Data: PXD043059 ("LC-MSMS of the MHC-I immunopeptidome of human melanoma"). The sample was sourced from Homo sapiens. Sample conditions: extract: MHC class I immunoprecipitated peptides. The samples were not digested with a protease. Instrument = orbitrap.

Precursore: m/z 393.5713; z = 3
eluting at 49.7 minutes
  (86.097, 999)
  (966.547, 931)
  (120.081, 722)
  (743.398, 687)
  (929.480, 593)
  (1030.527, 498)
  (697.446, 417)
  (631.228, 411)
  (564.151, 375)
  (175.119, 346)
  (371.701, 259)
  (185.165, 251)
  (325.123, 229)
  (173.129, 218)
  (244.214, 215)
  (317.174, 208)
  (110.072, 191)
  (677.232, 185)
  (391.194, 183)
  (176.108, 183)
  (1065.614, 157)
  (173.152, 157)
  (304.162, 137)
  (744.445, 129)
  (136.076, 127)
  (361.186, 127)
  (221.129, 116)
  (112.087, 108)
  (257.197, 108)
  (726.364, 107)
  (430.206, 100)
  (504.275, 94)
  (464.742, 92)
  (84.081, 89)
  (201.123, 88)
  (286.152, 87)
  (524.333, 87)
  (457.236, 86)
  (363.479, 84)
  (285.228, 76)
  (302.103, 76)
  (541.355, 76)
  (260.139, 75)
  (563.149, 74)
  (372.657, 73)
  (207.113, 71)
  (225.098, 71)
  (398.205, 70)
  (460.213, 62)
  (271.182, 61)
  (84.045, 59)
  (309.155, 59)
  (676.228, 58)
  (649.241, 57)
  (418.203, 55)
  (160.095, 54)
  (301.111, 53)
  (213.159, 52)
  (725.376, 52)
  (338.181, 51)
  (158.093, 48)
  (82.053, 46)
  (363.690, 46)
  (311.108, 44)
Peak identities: 175.119 y1; 541.355 y4; 271.182 y4++; 697.446 y6; 966.547 y9; 1065.614 y10; 213.159 b2; 158.093 y1-NH3; 524.333 y4-NH3; 185.165 a2; 86.097 Imm-L/I; 112.087 Imm-R-NH3
Leading candidate: LVGPDGVPLRR [probable, 95%]
Modified residues: none
Theoretical neutral mass: 1177.6931 Da
Matched intensity: 30%
Bond coverage: 5 of 10
Protein: Glutathione peroxidase 1 (GPX1, P07203)
Organism: Homo sapiens